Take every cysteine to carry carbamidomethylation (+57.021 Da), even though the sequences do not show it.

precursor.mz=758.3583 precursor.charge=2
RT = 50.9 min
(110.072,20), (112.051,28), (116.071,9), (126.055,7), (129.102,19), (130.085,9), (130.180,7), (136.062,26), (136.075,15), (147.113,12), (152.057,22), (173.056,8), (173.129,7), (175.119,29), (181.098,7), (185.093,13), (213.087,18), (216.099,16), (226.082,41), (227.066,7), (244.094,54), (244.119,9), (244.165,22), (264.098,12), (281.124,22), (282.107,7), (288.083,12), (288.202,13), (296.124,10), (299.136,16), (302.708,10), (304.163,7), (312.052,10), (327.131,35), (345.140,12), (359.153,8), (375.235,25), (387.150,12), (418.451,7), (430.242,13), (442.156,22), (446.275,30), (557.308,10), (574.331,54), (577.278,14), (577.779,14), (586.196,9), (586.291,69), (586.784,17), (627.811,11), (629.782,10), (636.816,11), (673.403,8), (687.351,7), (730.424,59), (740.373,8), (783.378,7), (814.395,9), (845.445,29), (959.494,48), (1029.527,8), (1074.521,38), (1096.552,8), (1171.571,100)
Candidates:
  ENTPDNDGVQASLR | 0.99
Mods: none; Chemical formula: C60H98N20O26; Matched intensity: 64%; Bond coverage: 12 of 13; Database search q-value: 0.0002; Measured neutral mass: 1514.702 Da
Marked peaks: internal-DG (173.056), y1 (175.119), internal-PD-CO (185.093), internal-PD (213.087), a2 (216.099), b2-H2O (226.082), b2-NH3 (227.066), b2 (244.094), y2 (288.202), b3-H2O (327.131), b3 (345.140), y3 (375.235), internal-PDND (442.156), y4 (446.275), y5-NH3 (557.308), y5 (574.331), y11-H2O²⁺ (577.278), y11-NH3²⁺ (577.779), y11²⁺ (586.291), y12-H2O²⁺ (627.811), y12²⁺ (636.816), y6 (673.403), y7 (730.424), y8 (845.445), y9 (959.494), y10 (1074.521), y11 (1171.571)

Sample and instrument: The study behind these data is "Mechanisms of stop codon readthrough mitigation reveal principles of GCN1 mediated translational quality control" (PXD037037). Organisms in this study: Caenorhabditis elegans and Homo sapiens. Protease for the digest: trypsin. Recorded with HCD fragmentation (instrument: Q Exactive HF).